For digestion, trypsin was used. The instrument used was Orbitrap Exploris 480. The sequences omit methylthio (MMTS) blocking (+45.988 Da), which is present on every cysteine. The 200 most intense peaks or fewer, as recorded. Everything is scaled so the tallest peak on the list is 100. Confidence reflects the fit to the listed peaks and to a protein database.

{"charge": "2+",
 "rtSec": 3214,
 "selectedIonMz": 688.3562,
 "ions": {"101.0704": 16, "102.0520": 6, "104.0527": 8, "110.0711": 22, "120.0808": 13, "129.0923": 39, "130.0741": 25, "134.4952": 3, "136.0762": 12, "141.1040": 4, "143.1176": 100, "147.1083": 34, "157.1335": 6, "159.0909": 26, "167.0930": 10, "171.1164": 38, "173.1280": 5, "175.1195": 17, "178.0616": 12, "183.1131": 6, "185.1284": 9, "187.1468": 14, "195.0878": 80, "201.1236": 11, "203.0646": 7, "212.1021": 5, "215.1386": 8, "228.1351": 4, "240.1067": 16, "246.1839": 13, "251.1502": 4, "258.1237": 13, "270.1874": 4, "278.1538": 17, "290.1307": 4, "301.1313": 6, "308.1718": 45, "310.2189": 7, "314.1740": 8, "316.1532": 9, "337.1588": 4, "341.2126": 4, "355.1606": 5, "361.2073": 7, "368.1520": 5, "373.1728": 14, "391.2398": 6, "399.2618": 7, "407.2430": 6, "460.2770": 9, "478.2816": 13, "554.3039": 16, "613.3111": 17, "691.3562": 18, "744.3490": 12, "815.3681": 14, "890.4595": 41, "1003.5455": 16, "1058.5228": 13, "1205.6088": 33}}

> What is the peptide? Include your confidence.
GISDLAQHYLMK
Est. probability: 0.99
Close rivals: nothing close

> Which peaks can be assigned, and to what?
101.07 = Q immonium, 104.05 = M immonium, 110.07 = H immonium, 136.08 = Y immonium, 143.12 = a2, 171.12 = b2, 278.15 = y2, 316.15 = int. ISD, 355.16 = b4-H2O, 373.17 = b4, 391.24 = y3, 554.30 = y4, 691.36 = y5, 890.46 = y7, 1003.55 = y8, 1205.61 = y10

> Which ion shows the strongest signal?
What appears at m/z 143.1176 is a2, namely the first 2 residues (GI), charge 1+, minus CO.

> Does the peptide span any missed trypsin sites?
The peptide contains none.

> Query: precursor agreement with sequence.
Referenced to the computed m/z of 688.3556, the error is +0.9 ppm.